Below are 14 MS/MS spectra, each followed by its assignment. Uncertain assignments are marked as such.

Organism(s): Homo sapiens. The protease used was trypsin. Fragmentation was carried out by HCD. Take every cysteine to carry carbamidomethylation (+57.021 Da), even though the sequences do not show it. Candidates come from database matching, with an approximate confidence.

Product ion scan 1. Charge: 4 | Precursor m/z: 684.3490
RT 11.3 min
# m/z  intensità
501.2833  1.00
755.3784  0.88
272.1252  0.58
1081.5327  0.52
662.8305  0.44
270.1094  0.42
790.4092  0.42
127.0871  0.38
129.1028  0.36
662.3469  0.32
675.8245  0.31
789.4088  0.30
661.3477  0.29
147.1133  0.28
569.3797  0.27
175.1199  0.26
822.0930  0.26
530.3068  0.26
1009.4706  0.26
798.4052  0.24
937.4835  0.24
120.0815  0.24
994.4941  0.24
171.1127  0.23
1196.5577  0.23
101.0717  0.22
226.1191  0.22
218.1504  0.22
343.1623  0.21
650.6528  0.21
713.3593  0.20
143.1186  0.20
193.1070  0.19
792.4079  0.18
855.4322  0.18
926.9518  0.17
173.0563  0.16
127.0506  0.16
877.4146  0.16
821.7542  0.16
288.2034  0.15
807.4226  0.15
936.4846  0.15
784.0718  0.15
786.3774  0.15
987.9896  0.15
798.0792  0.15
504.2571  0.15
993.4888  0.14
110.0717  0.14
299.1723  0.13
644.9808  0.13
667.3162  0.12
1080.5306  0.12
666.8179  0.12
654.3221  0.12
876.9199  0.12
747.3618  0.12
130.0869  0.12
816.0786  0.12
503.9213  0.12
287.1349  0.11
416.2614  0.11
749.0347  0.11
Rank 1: GDVAFVK(+43.01)HQTVPQNTGGKNPDPWAK
Estimated probability: 85%
Fragment annotation: 101.0717 = immonium Q, 110.0717 = immonium H, 120.0815 = immonium F, 129.1028 = y1-H2O, 130.0869 = y1-NH3, 147.1133 = y1, 173.0563 = b2, 218.1504 = y2, 272.1252 = b3, 343.1623 = b4, 501.2833 = y4, 503.9213 = y14 3+, 504.2571 = b9-H2O 2+, 713.3593 = y6, 755.3784 = y14 2+, 798.0792 = y21 3+, 821.7542 = y22 3+, 822.0930 = y22 3+ M+1, 855.4322 = y16 2+, 937.4835 = y8-H2O, 987.9896 = y18 2+

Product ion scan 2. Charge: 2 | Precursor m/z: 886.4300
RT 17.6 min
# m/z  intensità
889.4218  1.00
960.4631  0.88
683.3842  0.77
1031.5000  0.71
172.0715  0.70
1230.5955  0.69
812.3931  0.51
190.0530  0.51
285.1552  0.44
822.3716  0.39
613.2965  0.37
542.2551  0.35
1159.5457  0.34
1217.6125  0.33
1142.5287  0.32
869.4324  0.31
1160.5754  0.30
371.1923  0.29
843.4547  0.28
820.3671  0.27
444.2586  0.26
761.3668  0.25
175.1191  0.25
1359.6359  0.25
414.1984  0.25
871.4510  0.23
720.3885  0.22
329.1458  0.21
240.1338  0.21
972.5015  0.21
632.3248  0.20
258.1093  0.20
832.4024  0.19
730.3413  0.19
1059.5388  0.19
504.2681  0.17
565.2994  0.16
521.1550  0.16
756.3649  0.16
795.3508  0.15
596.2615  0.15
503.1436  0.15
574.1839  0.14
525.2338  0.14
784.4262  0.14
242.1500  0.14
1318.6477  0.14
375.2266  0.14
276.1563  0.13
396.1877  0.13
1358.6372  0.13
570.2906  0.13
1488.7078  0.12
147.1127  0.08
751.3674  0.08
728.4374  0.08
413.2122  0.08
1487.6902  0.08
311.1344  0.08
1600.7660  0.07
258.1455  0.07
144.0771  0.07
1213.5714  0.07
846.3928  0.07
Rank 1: (+43.01)-QLQQ(+0.98)AQAAGAEQEVEK
Estimated probability: 65%
Lower-ranked matches: (+43.01)-QLQ(+0.98)QAQAAGAEQEVEK, 35%
Same sequence; the site is what is uncertain.
Fragment annotation, assuming the first: 144.0771 = a1, 147.1127 = y1, 172.0715 = b1, 242.1500 = int. LQ, 258.1093 = int. QQ(+0.98), 258.1455 = y2-H2O, 276.1563 = y2, 285.1552 = b2, 329.1458 = int. QQ(+0.98)A, 371.1923 = int. LQQ(+0.98), 375.2266 = y3, 396.1877 = b3-NH3, 413.2122 = b3, 504.2681 = y4, 525.2338 = b4-NH3, 542.2551 = b4, 596.2615 = b5-NH3, 613.2965 = b5, 632.3248 = y5, 761.3668 = y6, 795.3508 = b7-NH3, 812.3931 = b7, 832.4024 = y7, 889.4218 = y8, 960.4631 = y9, 1031.5000 = y10, 1142.5287 = y11-NH3, 1159.5457 = y11, 1213.5714 = y12-NH3, 1230.5955 = y12, 1359.6359 = y13, 1487.6902 = y14, 1600.7660 = y15

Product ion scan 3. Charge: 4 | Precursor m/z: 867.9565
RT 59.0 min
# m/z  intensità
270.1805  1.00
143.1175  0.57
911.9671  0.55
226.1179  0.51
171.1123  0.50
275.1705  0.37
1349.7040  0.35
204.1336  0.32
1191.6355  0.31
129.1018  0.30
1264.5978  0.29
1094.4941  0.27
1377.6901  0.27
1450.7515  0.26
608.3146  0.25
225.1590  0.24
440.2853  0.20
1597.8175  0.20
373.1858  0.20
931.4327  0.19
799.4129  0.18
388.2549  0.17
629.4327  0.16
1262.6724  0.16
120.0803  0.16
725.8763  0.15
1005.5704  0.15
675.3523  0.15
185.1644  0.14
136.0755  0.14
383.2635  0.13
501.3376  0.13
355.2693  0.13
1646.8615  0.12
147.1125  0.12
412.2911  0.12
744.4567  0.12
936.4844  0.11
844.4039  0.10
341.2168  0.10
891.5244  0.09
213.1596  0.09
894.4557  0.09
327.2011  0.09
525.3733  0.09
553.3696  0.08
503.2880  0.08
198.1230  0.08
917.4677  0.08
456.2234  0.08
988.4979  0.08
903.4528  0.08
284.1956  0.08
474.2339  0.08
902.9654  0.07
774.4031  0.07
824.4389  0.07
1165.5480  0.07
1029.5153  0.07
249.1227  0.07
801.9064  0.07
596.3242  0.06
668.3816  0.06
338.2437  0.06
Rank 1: GLVLGIYSKEKEDDVPQFTSAGENFDKLLAGK
Estimated probability: 99%
Fragment annotation: 120.0803 = immonium F, 129.1018 = y1-H2O, 136.0755 = immonium Y, 143.1175 = a2, 147.1125 = y1, 171.1123 = b2, 185.1644 = int. LV-CO, 198.1230 = int. PQ-CO, 204.1336 = y2, 213.1596 = int. LV, 226.1179 = int. PQ, 249.1227 = int. FT, 270.1805 = b3, 275.1705 = y3, 284.1956 = int. LGI, 355.2693 = a4, 373.1858 = int. PQF, 383.2635 = b4, 388.2549 = y4, 412.2911 = a5, 440.2853 = b5, 474.2339 = int. PQFT, 501.3376 = y5, 503.2880 = y9 2+, 525.3733 = a6, 553.3696 = b6, 596.3242 = y11 2+, 608.3146 = y17 3+, 629.4327 = y6, 675.3523 = y13 2+, 725.8763 = y14 2+, 744.4567 = y7, 774.4031 = b14 2+, 799.4129 = y15 2+, 891.5244 = y8, 902.9654 = y17-H2O 2+, 903.4528 = y17-NH3 2+, 911.9671 = y17 2+, 936.4844 = b17 2+, 1005.5704 = y9, 1029.5153 = y28 3+, 1191.6355 = y11, 1262.6724 = y12, 1349.7040 = y13, 1450.7515 = y14, 1597.8175 = y15, 1646.8615 = b15

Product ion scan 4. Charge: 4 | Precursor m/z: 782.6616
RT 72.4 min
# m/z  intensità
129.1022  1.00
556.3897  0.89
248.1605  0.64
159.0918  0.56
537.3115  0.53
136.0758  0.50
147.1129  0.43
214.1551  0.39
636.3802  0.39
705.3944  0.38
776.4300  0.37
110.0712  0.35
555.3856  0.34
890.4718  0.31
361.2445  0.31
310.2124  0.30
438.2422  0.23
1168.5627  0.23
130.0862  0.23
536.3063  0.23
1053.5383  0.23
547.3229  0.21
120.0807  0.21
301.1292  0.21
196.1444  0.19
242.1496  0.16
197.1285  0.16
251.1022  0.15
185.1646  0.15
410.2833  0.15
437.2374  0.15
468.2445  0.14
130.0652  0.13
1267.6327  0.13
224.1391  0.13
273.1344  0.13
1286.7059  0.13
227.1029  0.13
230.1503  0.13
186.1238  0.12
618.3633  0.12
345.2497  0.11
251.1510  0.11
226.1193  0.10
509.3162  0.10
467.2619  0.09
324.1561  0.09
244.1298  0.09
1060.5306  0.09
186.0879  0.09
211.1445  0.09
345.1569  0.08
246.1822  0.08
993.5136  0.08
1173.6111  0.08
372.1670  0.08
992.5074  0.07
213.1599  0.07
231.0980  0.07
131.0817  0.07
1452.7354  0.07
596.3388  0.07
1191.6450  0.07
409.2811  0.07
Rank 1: QLKDKTEFSIIHYAGKVDYNASAWLTK isolated at M+1
Estimated probability: 90%
Fragment annotation: 110.0712 = immonium H, 120.0807 = immonium F, 129.1022 = y1-H2O, 130.0862 = y1-NH3, 136.0758 = immonium Y, 147.1129 = y1, 159.0918 = immonium W, 186.0879 = int. NA, 186.1238 = int. GK, 214.1551 = a2, 224.1391 = b2-H2O, 230.1503 = y2-H2O, 231.0980 = int. TE, 242.1496 = b2, 244.1298 = int. KD, 248.1605 = y2, 251.1510 = int. IH, 273.1344 = int. HY-CO, 301.1292 = int. HY, 345.1569 = int. SAW, 361.2445 = y3, 372.1670 = int. HYA, 467.2619 = b4-H2O, 468.2445 = b4-NH3, 547.3229 = y4, 596.3388 = b5-NH3, 618.3633 = y5, 705.3944 = y6, 776.4300 = y7, 890.4718 = y8, 1053.5383 = y9, 1060.5306 = b9-NH3, 1168.5627 = y10, 1173.6111 = b10-NH3, 1267.6327 = y11, 1286.7059 = b11-NH3, 1452.7354 = y13

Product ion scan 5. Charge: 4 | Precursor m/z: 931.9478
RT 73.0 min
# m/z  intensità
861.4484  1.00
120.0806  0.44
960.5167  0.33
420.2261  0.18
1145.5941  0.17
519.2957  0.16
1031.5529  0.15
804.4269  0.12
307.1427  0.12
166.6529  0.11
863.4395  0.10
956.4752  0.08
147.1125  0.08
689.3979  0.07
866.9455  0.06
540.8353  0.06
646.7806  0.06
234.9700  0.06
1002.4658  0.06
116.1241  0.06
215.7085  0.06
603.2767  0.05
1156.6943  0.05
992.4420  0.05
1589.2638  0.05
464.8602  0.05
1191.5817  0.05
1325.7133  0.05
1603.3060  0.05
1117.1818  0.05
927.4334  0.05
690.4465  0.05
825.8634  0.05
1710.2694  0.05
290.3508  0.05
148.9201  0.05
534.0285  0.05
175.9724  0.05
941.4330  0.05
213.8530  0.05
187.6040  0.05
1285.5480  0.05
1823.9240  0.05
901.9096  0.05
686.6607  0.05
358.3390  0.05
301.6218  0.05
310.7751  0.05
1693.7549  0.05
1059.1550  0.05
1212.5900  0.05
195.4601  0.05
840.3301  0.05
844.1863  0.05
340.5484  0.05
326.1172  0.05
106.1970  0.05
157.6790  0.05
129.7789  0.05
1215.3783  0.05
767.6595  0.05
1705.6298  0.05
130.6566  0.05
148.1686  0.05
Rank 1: ALENDPDCRHVIPM(+15.99)NPNTNDLFNAVGDGIVLCK
Estimated probability: 90%
Fragment annotation: 120.0806 = immonium F, 147.1125 = y1, 307.1427 = y2, 420.2261 = y3, 519.2957 = y4, 689.3979 = y6, 804.4269 = y7, 861.4484 = y8, 927.4334 = prec-H2O 4+, 960.5167 = y9, 1031.5529 = y10, 1145.5941 = y11

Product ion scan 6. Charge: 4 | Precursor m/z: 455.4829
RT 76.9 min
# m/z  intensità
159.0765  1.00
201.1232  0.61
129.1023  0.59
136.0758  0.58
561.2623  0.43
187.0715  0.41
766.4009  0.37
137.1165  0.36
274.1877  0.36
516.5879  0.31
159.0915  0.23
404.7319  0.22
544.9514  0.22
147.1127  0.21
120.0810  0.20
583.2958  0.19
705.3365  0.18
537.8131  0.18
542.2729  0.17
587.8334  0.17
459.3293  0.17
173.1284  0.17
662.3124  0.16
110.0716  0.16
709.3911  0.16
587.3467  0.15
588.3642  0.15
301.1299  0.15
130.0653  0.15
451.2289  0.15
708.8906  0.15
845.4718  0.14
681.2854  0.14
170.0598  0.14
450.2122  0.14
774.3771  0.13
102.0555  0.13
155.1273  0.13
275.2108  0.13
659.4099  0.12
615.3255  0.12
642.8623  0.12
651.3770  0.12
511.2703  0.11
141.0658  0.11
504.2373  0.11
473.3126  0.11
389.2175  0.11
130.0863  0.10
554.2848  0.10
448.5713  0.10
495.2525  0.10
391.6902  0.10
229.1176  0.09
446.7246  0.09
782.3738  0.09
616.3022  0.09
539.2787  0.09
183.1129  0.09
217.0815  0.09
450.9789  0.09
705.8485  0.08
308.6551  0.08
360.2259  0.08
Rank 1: DATN(+0.98)DQVTKDAAEAIKK
Estimated probability: 95%
Fragment annotation: 102.0555 = immonium E, 129.1023 = y1-H2O, 130.0863 = y1-NH3, 147.1127 = y1, 159.0765 = a2, 187.0715 = b2, 275.2108 = y2, 450.9789 = prec-H2O 4+, 451.2289 = prec-NH3 4+, 459.3293 = y4, 511.2703 = y14 3+, 537.8131 = y10 2+, 544.9514 = y15 3+, 587.3467 = y11 2+, 588.3642 = y5, 642.8623 = y12-NH3 2+, 651.3770 = y12 2+, 659.4099 = y6, 708.8906 = y13 2+, 709.3911 = y13 2+ M+1, 766.4009 = y14 2+, 845.4718 = y8

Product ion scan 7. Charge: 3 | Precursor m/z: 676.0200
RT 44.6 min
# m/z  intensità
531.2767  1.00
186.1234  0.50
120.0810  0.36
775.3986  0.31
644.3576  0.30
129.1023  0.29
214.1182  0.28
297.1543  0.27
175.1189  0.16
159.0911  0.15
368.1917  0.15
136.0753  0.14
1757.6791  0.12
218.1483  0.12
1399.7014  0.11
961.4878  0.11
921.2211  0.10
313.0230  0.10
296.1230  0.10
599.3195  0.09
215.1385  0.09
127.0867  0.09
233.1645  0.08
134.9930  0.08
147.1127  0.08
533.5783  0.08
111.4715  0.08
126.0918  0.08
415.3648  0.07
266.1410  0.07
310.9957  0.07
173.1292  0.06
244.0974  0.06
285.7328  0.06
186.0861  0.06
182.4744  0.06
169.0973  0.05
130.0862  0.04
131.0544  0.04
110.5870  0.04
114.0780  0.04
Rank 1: NVTAIQGPGGK(+42.01)WMIPSEAK
Estimated probability: 90%
Fragment annotation: 126.0918 = immonium K(ac)-NH3, 129.1023 = y1-H2O, 130.0862 = y1-NH3, 147.1127 = y1, 159.0911 = immonium W, 186.0861 = int. QG, 186.1234 = a2, 214.1182 = b2, 218.1483 = y2, 266.1410 = y5 2+, 297.1543 = b3-H2O, 368.1917 = b4-H2O, 531.2767 = y5, 644.3576 = y6, 775.3986 = y7, 961.4878 = y8, 1399.7014 = y13

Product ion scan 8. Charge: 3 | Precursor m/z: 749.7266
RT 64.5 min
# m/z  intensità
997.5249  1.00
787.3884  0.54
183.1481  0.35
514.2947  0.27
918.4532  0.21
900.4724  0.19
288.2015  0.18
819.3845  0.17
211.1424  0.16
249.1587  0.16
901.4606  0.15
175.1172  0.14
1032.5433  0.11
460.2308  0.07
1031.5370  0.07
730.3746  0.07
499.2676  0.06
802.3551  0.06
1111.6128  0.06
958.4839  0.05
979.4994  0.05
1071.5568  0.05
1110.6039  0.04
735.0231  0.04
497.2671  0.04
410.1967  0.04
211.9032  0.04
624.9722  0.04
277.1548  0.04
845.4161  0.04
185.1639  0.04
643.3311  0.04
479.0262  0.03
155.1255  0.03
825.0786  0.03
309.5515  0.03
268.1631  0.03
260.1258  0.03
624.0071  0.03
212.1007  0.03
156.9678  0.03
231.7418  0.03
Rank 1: (+42.01)-M(+15.99)KDSYIEVLLPLGSEPELR
Estimated probability: 90%
Fragment annotation: 175.1172 = y1, 183.1481 = int. LP-CO, 211.1424 = int. LP, 249.1587 = int. YI-CO, 268.1631 = int. PLG, 277.1548 = int. YI, 288.2015 = y2, 497.2671 = y4-NH3, 499.2676 = y9 2+, 514.2947 = y4, 643.3311 = y5, 730.3746 = y6, 787.3884 = y7, 900.4724 = y8, 979.4994 = y9-H2O, 997.5249 = y9, 1110.6039 = y10, 1111.6128 = y10 M+1

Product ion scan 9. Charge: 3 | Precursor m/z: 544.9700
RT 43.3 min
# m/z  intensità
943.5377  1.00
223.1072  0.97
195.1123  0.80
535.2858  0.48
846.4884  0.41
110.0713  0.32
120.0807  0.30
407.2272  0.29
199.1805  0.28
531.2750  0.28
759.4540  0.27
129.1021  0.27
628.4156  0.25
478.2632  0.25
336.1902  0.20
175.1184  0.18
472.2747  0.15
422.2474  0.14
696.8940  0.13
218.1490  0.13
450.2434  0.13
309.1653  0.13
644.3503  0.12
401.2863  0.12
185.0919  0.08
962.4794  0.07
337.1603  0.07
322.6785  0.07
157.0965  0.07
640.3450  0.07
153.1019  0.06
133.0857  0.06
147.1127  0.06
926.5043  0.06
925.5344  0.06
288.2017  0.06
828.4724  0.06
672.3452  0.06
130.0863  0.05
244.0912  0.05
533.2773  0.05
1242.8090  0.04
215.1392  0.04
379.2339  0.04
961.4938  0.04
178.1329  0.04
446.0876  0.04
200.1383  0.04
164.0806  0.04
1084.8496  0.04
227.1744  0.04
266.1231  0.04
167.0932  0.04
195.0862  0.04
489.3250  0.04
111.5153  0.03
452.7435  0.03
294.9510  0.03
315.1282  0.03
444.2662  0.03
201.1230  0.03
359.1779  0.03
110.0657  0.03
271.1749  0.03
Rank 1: (+42.01)-TPIAAGHPSMNLLLR
Estimated probability: 90%
Fragment annotation: 110.0713 = immonium H, 157.0965 = int. PS-CO, 167.0932 = int. GH-CO, 175.1184 = y1, 185.0919 = int. PS, 195.0862 = int. GH, 199.1805 = int. LL-CO, 223.1072 = b2-H2O, 227.1744 = int. LL, 266.1231 = int. AGH, 271.1749 = y2-NH3, 288.2017 = y2, 336.1902 = b3-H2O, 337.1603 = int. AAGH, 401.2863 = y3, 407.2272 = b4-H2O, 472.2747 = y8 2+, 478.2632 = b5-H2O, 535.2858 = b6-H2O, 628.4156 = y5, 640.3450 = y12 2+, 672.3452 = b7-H2O, 696.8940 = y13 2+, 759.4540 = y6, 828.4724 = y7-H2O, 846.4884 = y7, 925.5344 = y8-H2O, 926.5043 = y8-NH3, 943.5377 = y8

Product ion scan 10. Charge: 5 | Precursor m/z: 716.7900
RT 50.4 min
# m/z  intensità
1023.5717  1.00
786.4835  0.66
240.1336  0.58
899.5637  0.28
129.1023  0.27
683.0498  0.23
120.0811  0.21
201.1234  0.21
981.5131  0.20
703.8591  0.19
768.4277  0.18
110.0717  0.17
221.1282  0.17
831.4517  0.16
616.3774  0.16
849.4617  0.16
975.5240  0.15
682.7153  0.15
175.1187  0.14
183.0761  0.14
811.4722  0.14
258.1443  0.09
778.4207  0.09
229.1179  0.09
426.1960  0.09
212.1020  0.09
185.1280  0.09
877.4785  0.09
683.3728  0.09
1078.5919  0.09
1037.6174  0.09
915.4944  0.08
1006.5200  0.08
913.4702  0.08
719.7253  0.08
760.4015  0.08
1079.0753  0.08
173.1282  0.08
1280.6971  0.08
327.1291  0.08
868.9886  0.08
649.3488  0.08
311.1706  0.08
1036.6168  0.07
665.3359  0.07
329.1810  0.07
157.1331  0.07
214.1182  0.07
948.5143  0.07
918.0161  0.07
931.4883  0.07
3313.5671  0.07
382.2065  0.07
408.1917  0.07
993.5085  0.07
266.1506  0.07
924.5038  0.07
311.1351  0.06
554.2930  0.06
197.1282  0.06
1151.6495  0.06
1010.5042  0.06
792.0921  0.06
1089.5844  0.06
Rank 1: GSLAAVAHAQSLVEAQPNVDKLVEDHLAVQSLIR isolated at M+1
Estimated probability: 85%
Fragment annotation: 110.0717 = immonium H, 157.1331 = int. LA-CO, 173.1282 = int. SL-CO, 175.1187 = y1, 185.1280 = int. LA, 201.1234 = int. SL, 212.1020 = int. PN, 214.1182 = int. NV, 229.1179 = int. VE, 240.1336 = b3-H2O, 258.1443 = b3, 311.1706 = b4-H2O, 329.1810 = b4, 382.2065 = b5-H2O, 426.1960 = int. EAQP, 554.2930 = int. PNVDK, 616.3774 = y5, 682.7153 = y18 3+, 683.0498 = y18 3+ M+1, 760.4015 = b9-H2O, 778.4207 = b9, 786.4835 = y7, 792.0921 = y21 3+, 899.5637 = y8, 913.4702 = b19-H2O 2+, 918.0161 = y16 2+, 993.5085 = b11, 1023.5717 = y18 2+, 1036.6168 = y9, 1037.6174 = y9 M+1, 1078.5919 = y19-H2O 2+, 1079.0753 = y19-NH3 2+, 1151.6495 = y10, 1280.6971 = y11

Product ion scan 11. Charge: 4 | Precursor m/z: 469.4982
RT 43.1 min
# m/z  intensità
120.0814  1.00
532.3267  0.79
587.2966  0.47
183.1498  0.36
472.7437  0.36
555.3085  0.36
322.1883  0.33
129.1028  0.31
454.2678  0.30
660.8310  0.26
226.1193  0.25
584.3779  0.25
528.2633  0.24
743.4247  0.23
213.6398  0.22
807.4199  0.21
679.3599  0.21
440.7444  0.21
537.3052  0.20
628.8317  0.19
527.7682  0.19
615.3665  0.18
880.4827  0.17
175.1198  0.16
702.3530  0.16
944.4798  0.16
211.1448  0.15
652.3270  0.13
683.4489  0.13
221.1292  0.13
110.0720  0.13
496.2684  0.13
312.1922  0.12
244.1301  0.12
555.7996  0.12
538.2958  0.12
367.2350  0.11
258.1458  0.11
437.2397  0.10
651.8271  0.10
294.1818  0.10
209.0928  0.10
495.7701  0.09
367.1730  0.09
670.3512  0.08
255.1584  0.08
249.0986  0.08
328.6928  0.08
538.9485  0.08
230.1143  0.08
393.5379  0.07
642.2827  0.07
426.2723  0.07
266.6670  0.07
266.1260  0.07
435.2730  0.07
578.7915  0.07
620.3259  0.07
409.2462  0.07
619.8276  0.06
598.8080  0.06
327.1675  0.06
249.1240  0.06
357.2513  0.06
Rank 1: DKPITFTQHQM(+15.99)PLFR
Estimated probability: 98%
Fragment annotation: 110.0720 = immonium H, 120.0814 = immonium F, 175.1198 = y1, 183.1498 = int. PI-CO, 211.1448 = int. PI, 221.1292 = int. TF-CO, 226.1193 = b2-H2O, 230.1143 = int. TQ, 244.1301 = b2, 249.1240 = int. TF, 266.1260 = int. QH, 266.6670 = y4 2+, 294.1818 = int. PIT-H2O, 312.1922 = int. PIT, 322.1883 = y2, 367.1730 = int. TQH, 426.2723 = a4, 435.2730 = y3, 437.2397 = b4-NH3, 440.7444 = y7-CH4SO 2+, 454.2678 = b4, 472.7437 = y7 2+, 528.2633 = y8-NH3 2+, 532.3267 = y4, 537.3052 = b5-H2O, 587.2966 = y9 2+, 598.8080 = b10 2+, 615.3665 = y5-CH4SO, 628.8317 = y10-CH4SO 2+, 651.8271 = y10-H2O 2+, 652.3270 = y10-H2O 2+ M+1, 660.8310 = y10 2+, 679.3599 = y5, 702.3530 = y11-H2O 2+, 743.4247 = y6-CH4SO, 807.4199 = y6, 880.4827 = y7-CH4SO, 944.4798 = y7

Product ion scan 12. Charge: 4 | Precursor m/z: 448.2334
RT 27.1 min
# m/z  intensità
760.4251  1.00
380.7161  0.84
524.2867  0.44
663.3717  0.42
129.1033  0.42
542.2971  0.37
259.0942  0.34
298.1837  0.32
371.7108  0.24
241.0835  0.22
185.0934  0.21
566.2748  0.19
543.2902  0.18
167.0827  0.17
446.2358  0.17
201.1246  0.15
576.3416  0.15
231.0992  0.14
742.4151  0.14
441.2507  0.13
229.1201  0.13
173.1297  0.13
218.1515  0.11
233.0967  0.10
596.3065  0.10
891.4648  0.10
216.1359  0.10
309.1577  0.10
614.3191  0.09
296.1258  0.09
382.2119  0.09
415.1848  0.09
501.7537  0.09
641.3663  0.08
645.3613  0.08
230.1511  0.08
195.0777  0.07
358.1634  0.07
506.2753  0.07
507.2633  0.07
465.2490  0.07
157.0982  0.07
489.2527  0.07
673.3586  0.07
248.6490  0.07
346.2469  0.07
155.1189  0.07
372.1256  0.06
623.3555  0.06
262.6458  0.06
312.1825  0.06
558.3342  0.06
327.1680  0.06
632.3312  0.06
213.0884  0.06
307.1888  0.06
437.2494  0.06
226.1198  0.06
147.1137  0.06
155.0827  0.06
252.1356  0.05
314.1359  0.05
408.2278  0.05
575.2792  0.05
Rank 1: SKGPATVEEMPSETKAK
Estimated probability: 99%
Fragment annotation: 129.1033 = y1-H2O, 147.1137 = y1, 155.0827 = int. GP, 157.0982 = int. PS-CO, 167.0827 = int. PS-H2O, 185.0934 = int. PS, 201.1246 = y2-NH3, 213.0884 = int. ET-H2O, 216.1359 = b2, 218.1515 = y2, 226.1198 = int. GPA, 229.1201 = int. VE, 230.1511 = int. TK, 231.0992 = int. ET, 241.0835 = int. EE-H2O, 259.0942 = int. EE, 262.6458 = b6-H2O 2+, 296.1258 = int. PSE-H2O, 312.1825 = b7-H2O 2+, 314.1359 = int. PSE, 327.1680 = int. GPAT, 346.2469 = y3, 358.1634 = int. VEE, 371.7108 = y7-H2O 2+, 380.7161 = y7 2+, 415.1848 = int. PSET, 441.2507 = b5, 446.2358 = y8 2+, 501.7537 = y9-H2O 2+, 524.2867 = b6-H2O, 542.2971 = b6, 558.3342 = y5-H2O, 566.2748 = y10-H2O 2+, 575.2792 = y10 2+, 576.3416 = y5, 614.3191 = int. PSETKA, 623.3555 = b7-H2O, 641.3663 = b7, 645.3613 = y6-H2O, 663.3717 = y6, 742.4151 = y7-H2O, 760.4251 = y7, 891.4648 = y8

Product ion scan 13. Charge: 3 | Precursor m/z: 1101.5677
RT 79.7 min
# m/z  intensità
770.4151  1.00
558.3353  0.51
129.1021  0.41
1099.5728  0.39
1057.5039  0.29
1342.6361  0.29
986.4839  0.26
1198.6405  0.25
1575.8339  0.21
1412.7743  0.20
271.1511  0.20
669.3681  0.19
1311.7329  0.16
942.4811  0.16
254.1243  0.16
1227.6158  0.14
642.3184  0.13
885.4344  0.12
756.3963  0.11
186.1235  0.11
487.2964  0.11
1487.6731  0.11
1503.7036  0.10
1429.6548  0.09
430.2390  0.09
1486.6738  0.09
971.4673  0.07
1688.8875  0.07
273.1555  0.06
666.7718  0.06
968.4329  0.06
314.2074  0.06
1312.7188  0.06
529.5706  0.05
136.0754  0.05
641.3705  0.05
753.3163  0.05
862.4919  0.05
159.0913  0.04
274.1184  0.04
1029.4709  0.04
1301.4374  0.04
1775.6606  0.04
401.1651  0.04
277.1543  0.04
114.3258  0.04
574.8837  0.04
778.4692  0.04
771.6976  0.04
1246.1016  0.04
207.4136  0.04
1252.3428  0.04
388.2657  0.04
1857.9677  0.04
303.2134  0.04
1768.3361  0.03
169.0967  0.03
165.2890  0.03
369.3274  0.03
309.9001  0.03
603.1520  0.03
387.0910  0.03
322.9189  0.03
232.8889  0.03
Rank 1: NRPTSISWDGLDSGKLYTLVLTDPDAPSRK
Estimated probability: 99%
Fragment annotation: 129.1021 = y1-H2O, 136.0754 = immonium Y, 159.0913 = immonium W, 169.0967 = int. AP, 186.1235 = int. GK, 254.1243 = b2-NH3, 271.1511 = b2, 273.1555 = int. SGK, 274.1184 = int. SW, 277.1543 = int. LY, 303.2134 = y2, 314.2074 = int. TLV, 401.1651 = int. DGLD, 487.2964 = y4, 558.3353 = y5, 641.3705 = a6, 669.3681 = b6, 756.3963 = b7, 770.4151 = y7, 885.4344 = y8, 942.4811 = b8, 986.4839 = y9, 1057.5039 = b9, 1099.5728 = y10, 1198.6405 = y11, 1227.6158 = b11, 1311.7329 = y12, 1342.6361 = b12, 1412.7743 = y13, 1429.6548 = b13, 1486.6738 = b14, 1487.6731 = b14 M+1, 1575.8339 = y14

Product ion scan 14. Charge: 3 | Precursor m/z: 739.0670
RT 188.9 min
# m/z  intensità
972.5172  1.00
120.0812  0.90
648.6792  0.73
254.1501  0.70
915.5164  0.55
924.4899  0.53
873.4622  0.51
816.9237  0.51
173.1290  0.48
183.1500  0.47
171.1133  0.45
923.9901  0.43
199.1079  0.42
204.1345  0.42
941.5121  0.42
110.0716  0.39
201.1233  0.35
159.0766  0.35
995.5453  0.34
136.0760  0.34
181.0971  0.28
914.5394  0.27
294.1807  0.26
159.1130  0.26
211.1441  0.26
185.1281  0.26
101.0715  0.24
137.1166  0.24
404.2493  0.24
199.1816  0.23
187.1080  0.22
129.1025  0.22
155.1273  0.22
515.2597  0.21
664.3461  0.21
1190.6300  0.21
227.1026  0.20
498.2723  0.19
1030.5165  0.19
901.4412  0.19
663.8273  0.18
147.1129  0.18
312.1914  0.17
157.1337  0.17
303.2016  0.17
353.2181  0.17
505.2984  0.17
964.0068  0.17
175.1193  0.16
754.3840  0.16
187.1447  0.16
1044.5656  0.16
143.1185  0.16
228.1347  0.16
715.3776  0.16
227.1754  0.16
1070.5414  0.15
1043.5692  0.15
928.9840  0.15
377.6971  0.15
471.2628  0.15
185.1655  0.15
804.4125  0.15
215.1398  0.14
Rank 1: ASLPTLGFTHFQPAQ(+0.98)LTTVGK
Estimated probability: 90%
Lower-ranked matches: ASLPTLGFTHFQ(+0.98)PAQLTTVGK, 5%
Same sequence; the site is what is uncertain.
Fragment annotation, assuming the first: 101.0715 = immonium Q, 110.0716 = immonium H, 120.0812 = immonium F, 129.1025 = y1-H2O, 147.1129 = y1, 159.0766 = b2, 187.1080 = y2-NH3, 204.1345 = y2, 254.1501 = b3-H2O, 294.1807 = int. LPT-H2O, 303.2016 = y3, 312.1914 = int. LPT, 404.2493 = y4, 505.2984 = y5, 648.6792 = y18 3+, 816.9237 = y15 2+, 873.4622 = y16 2+, 915.5164 = y9, 923.9901 = y17 2+, 924.4899 = y17 2+ M+1, 964.0068 = y18-NH3 2+, 972.5172 = y18 2+, 1043.5692 = y10, 1044.5656 = y10 M+1, 1190.6300 = y11